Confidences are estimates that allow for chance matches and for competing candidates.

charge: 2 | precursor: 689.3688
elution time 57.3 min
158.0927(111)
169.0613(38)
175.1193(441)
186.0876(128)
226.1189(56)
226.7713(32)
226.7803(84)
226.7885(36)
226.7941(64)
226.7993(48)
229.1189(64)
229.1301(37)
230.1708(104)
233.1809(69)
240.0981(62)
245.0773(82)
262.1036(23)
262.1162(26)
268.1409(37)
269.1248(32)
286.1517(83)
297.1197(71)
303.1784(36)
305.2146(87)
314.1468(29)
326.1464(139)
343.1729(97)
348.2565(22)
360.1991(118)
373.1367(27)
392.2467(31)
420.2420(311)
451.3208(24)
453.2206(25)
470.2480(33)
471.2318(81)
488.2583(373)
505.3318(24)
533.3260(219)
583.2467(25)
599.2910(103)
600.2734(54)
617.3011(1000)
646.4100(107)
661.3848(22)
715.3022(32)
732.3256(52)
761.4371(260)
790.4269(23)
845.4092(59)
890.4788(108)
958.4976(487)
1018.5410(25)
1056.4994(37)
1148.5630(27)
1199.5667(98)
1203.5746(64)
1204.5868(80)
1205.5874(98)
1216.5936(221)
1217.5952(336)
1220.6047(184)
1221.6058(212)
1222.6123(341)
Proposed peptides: {"[TMTpro]-DIIDEQGQR": "99%"}
Modifications: a TMTpro tag on the N-terminus
Error: +0.7 ppm
Share of listed intensity explained: 62%
From protein: Ryanodine receptor 2 (Ryr2, B0LPN4)
Species: Rattus norvegicus
Precursor neutral mass: 1376.723 Da
Annotated peaks:
- 158.09: y1-NH3
- 175.12: y1
- 186.09: internal-QG
- 229.12: internal-ID
- 245.08: internal-DE
- 286.15: y2-NH3
- 303.18: y2
- 305.21: whole tag
- 314.15: internal-QGQ
- 343.17: y3-NH3
- 360.20: y3
- 373.14: internal-DEQ
- 392.25: a1
- 420.24: b1
- 470.25: y4-H2O
- 471.23: y4-NH3
- 488.26: y4
- 505.33: a2
- 533.33: b2
- 599.29: y5-H2O
- 600.27: y5-NH3
- 617.30: y5
- 646.41: b3
- 715.30: y6-NH3
- 732.33: y6
- 761.44: b4
- 845.41: y7
- 890.48: b5
- 958.50: y8
- 1018.54: b6

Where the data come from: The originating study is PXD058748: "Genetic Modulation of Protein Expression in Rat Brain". Organism(s): Rattus norvegicus. Sample details: material: whole brain. The peptides result from digestion with trypsin. Spectra from Orbitrap Fusion, fragmentation method HCD.